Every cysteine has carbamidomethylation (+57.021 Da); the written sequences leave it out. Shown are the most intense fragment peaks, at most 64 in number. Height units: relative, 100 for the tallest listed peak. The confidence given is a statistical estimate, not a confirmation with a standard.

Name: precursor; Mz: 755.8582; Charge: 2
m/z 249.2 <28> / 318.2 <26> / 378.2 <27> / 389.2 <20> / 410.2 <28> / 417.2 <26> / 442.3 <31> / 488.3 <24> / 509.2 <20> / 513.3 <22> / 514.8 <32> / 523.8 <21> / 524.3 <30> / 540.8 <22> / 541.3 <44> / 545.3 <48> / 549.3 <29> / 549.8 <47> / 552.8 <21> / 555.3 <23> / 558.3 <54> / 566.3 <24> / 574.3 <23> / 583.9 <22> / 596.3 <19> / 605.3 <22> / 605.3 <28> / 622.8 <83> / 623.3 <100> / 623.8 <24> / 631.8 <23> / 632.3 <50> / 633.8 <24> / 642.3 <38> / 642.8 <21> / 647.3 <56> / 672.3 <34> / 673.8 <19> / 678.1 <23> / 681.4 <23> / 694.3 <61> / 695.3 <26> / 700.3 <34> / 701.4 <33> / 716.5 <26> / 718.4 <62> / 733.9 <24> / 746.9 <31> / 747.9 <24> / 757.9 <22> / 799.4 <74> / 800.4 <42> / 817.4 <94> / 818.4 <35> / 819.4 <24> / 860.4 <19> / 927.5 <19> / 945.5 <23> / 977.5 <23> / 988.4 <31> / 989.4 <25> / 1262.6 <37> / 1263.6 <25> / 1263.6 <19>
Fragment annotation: y2 +VM = 249.2, y3 +E = 378.2, y5 +TS = 566.3, y6 +Q = 694.3, b5 = 605.3, b6 +L = 718.4, b7 +V = 817.4, b8 +Q = 945.5, b11 +TSE = 1262.6, b6-H2O = 700.3, b7-H2O = 799.4, b8-H2O = 927.5, b11++ or y11-H2O++ = 631.8, precursor-H2O++ = 746.9, y6 isotope = 695.3, b7-H2O isotope = 800.4, b7 isotope = 818.4, b11 isotope = 1263.6
Match: ETKMDLVQTSEVM
Confidence in the match: confident, 99%
Modifications: none
Molecular formula: C62H107N15O24S2
Share of listed intensity explained: 33%
Protein's organism: Homo sapiens
Order not fixed by the main ion series: E1-D5, T9-S10, V12-M13

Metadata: Origin (species): Homo sapiens. Proteogenomic atlas of the healthy human neural retina, combining long-read RNA sequencing, whole-genome sequencing and shotgun proteomics to find novel transcript and protein isoforms. Neural retina from three donors without visual impairment was digested with several proteases to maximise coverage and searched against a custom database of predicted novel open reading frames. Recorded for this sample: material: neural retina; clinical group: healthy (no visual impairment). Cleaved with chymotrypsin. Mass spectrometer: timsTOF Pro 2. Fragment m/z values are accurate only to about 0.5.